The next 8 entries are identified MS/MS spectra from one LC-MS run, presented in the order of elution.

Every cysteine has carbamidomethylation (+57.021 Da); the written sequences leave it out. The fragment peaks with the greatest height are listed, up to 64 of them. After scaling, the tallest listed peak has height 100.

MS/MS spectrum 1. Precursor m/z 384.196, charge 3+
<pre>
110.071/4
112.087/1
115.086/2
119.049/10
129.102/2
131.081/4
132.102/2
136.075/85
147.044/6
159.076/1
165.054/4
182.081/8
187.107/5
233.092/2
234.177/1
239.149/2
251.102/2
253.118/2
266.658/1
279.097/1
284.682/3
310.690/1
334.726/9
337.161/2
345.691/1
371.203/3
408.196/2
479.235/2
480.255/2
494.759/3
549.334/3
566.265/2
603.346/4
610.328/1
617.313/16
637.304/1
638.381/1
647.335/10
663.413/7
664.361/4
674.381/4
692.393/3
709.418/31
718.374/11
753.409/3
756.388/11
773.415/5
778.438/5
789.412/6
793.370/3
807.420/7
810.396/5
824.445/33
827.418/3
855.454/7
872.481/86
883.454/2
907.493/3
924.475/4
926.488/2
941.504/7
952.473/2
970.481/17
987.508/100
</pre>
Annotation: {"110.071": "imm H", "112.087": "imm R-NH3", "136.075": "imm Y", "182.081": "y_1", "251.102": "a_2", "253.118": "y_2", "279.097": "b_2", "371.203": "internal DVR", "480.255": "y_4", "549.334": "internal VRHR", "617.313": "y_5", "756.388": "y_6-NH3", "773.415": "y_6", "810.396": "b_6-NH3", "827.418": "b_6", "855.454": "y_7-NH3", "872.481": "y_7", "952.473": "b_8-NH3", "970.481": "y_8-NH3", "987.508": "y_8"}
Peptide call: YDVRHRAAY (confidence 99%)
Calculated monoisotopic mass: 1149.5679 Da; Explained intensity: 62%; Stretches of unproven order: none

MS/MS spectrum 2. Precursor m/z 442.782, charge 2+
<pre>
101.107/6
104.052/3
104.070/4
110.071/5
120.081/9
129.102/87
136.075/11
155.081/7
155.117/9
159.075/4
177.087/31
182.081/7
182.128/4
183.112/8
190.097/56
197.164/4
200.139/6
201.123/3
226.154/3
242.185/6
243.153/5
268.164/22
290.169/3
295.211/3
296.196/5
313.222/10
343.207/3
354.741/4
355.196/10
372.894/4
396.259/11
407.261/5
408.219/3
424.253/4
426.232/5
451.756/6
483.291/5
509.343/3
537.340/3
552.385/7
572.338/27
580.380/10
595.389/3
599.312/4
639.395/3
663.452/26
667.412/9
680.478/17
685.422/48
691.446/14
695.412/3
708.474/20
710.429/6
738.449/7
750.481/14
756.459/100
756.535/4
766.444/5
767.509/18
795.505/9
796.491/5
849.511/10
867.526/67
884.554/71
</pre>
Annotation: {"101.107": "a_1", "159.075": "y_2-H2O", "177.087": "y_2", "182.128": "b_2-H2O", "183.112": "b_2-NH3", "200.139": "b_2", "268.164": "internal PGL", "290.169": "y_3", "295.211": "b_3-H2O", "296.196": "b_3-NH3", "313.222": "b_3", "354.741": "b_7^2", "355.196": "internal PGLS", "396.259": "internal LKPG", "426.232": "y_5-H2O", "572.338": "y_6", "595.389": "b_6", "667.412": "y_7-H2O", "680.478": "a_7", "685.422": "y_7", "691.446": "b_7-NH3", "708.474": "b_7", "738.449": "y_8-H2O", "756.459": "y_8", "767.509": "a_8", "795.505": "b_8", "884.554": "precursor"}
Peptide call: KALKPGLSA (confidence 95%) / KALGKPLTG (confidence 5%)
Calculated monoisotopic mass: 883.5491 Da; Explained intensity: 53%; Stretches of unproven order: K4-G6

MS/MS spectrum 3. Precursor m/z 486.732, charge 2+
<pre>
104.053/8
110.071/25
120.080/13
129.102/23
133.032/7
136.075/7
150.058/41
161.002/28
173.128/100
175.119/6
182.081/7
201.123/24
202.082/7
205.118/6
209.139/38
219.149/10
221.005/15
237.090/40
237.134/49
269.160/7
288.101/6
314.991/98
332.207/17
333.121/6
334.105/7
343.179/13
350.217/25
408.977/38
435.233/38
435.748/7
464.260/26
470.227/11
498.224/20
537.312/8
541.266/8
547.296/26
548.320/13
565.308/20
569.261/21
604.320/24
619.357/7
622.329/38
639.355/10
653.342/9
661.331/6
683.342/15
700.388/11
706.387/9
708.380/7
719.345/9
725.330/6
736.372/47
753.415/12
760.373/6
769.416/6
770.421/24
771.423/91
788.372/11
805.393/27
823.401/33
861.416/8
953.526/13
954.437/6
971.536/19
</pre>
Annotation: {"104.053": "imm M", "110.071": "imm H", "150.058": "y_1", "209.139": "a_2", "237.090": "y_2", "237.134": "b_2", "332.207": "b_3-H2O", "333.121": "y_3-H2O", "334.105": "y_3-NH3", "350.217": "b_3", "464.260": "b_4", "537.312": "a_5", "547.296": "b_5-H2O", "565.308": "b_5", "604.320": "b_6-H2O", "622.329": "b_6", "708.380": "a_7", "719.345": "b_7-NH3", "736.372": "b_7", "805.393": "b_8-H2O", "823.401": "b_8"}
Peptide call: HVINTGNSM (confidence 99%)
Calculated monoisotopic mass: 971.4495 Da; Explained intensity: 39%; Stretches of unproven order: H1-V2

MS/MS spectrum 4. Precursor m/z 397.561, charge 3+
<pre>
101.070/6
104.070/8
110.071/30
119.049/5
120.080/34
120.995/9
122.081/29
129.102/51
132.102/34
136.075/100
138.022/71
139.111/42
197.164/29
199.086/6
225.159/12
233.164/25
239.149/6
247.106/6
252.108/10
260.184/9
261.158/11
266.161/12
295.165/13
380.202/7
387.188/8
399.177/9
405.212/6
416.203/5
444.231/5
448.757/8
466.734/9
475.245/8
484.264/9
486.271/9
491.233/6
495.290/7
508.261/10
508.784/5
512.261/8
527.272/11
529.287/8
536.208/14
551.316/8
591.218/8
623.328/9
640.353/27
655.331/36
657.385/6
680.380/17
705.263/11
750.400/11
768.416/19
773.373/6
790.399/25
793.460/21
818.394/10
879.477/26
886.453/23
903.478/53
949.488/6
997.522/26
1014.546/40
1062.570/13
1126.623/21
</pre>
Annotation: {"101.070": "imm Q", "110.071": "imm H", "120.080": "imm F", "132.102": "y_1", "136.075": "imm Y", "225.159": "b_2-NH3", "295.165": "y_2", "380.202": "internal NHK", "399.177": "internal FNH", "405.212": "y_3-H2O", "448.757": "b_7^2", "466.734": "y_7-NH3^2", "475.245": "y_7^2", "486.271": "b_4-NH3", "508.261": "internal NHKQ", "512.261": "internal LFNH", "527.272": "internal FNHK", "551.316": "y_4", "623.328": "b_5-NH3", "640.353": "b_5", "879.477": "b_7-NH3", "949.488": "y_7", "1062.570": "y_8"}
Peptide call: KLFNHKQYL (confidence 99%)
Calculated monoisotopic mass: 1189.6608 Da; Explained intensity: 36%; Stretches of unproven order: F3-H5, K6-Q7

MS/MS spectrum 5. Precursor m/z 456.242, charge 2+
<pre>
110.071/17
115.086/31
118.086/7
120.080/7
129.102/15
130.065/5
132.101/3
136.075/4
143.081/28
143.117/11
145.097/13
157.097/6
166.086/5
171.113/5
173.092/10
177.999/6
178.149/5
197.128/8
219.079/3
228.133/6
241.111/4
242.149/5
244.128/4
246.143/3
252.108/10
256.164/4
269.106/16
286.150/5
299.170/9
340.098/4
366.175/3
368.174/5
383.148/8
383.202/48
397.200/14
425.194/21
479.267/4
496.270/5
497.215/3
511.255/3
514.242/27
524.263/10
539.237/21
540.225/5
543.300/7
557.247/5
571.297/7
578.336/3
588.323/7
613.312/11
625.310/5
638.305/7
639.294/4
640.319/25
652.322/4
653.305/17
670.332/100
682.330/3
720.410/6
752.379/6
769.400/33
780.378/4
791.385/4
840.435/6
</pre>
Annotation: {"110.071": "imm H", "115.086": "a_2", "129.102": "internal VG-CO", "132.101": "y_1", "143.081": "b_2", "143.117": "internal AV-CO", "157.097": "internal VG", "171.113": "internal AV", "228.133": "y_2-H2O", "241.111": "internal MH-CO", "242.149": "b_3", "246.143": "y_2", "252.108": "internal HN", "256.164": "internal VGV", "269.106": "internal MH", "299.170": "b_4", "366.175": "y_3-NH3", "368.174": "internal VMH", "383.148": "internal MHN", "383.202": "y_3", "425.194": "internal GVMH", "497.215": "y_4-NH3", "514.242": "y_4", "613.312": "y_5", "653.305": "y_6-NH3", "670.332": "y_6", "752.379": "y_7-NH3", "769.400": "y_7", "780.378": "b_8", "840.435": "y_8"}
Peptide call: AAVGVMHNL (confidence 99%)
Calculated monoisotopic mass: 910.4695 Da; Explained intensity: 66%; Stretches of unproven order: none

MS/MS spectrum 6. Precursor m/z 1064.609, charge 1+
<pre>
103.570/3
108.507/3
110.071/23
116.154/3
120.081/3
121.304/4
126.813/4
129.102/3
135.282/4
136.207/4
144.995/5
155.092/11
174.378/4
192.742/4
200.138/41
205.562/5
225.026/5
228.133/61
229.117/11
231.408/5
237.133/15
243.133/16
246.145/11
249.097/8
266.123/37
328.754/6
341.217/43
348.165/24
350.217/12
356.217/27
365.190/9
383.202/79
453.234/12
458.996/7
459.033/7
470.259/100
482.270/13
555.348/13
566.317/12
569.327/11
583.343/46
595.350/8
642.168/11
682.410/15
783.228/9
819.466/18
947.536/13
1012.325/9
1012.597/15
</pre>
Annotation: {"110.071": "imm H", "200.138": "a_2", "228.133": "b_2", "237.133": "internal VH", "243.133": "internal IE", "246.145": "y_2", "266.123": "internal HQ", "341.217": "b_3", "350.217": "internal LVH", "356.217": "internal IIE", "365.190": "y_3-H2O", "383.202": "y_3", "453.234": "b_4-NH3", "470.259": "b_4", "482.270": "y_4", "555.348": "a_5", "566.317": "b_5-NH3", "583.343": "b_5", "595.350": "y_5", "682.410": "b_6", "819.466": "b_7", "947.536": "b_8"}
Peptide call: NIIELVHQV (confidence 99%)
Calculated monoisotopic mass: 1063.6026 Da; Explained intensity: 77%; Stretches of unproven order: N1-I2

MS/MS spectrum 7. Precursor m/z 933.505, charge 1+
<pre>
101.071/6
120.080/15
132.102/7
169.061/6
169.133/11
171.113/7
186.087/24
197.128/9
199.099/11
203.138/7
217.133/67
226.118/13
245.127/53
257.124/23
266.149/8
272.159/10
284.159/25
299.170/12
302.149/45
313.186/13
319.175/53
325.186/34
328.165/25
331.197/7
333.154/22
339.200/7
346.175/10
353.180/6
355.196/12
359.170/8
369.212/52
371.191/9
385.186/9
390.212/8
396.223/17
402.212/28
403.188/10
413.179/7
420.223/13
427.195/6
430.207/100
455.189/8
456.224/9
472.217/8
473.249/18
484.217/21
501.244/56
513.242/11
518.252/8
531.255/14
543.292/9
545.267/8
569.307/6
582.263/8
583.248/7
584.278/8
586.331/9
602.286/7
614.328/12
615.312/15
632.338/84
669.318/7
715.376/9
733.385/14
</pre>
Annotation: {"101.071": "imm Q", "120.080": "imm F", "132.102": "y_1", "203.138": "y_2", "313.186": "y_3-H2O", "331.197": "y_3", "371.191": "y_4-NH3", "615.312": "y_6-NH3", "632.338": "y_6", "715.376": "y_7-H2O", "733.385": "y_7"}
Peptide call: LSTPFGQAL (confidence 90%)
Calculated monoisotopic mass: 932.4967 Da; Explained intensity: 16%; Stretches of unproven order: L1-S2, P4-G6

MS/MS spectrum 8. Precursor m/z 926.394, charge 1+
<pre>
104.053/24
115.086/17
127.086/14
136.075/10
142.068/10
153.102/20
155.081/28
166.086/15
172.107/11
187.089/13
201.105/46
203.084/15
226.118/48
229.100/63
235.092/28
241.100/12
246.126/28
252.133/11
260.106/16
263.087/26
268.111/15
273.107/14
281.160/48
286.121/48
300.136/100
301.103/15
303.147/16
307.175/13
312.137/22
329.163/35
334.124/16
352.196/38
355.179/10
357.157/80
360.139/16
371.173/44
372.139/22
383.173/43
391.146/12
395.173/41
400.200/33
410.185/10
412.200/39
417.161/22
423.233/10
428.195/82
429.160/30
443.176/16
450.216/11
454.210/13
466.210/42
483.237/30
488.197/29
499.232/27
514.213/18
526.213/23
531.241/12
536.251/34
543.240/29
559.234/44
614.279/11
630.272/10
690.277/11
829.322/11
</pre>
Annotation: {"104.053": "imm M", "166.086": "y_1", "235.092": "a_2", "263.087": "b_2", "334.124": "b_3", "391.146": "b_4", "488.197": "b_5", "536.251": "y_5", "690.277": "b_7"}
Peptide call: MMAGPMAAF (confidence 90%)
Calculated monoisotopic mass: 925.3860 Da; Explained intensity: 11%; Stretches of unproven order: M6-A7

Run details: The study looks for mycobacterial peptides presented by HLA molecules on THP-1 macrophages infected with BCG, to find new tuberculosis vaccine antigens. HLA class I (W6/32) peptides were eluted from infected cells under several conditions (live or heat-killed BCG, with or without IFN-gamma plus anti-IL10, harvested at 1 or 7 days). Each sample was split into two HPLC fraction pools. Experimental condition: organism: Homo sapiens infected with Mycobacterium bovis BCG; strain: THP-1; material: macrophage-like cells (PMA-differentiated); treatment: infection with BCG-GFP; extract: HLA class I-bound peptides (W6/32 immunoprecipitation); fraction: pooled odd HPLC fractions. The peptides were measured without protease digestion. Acquired on Orbitrap Fusion Lumos.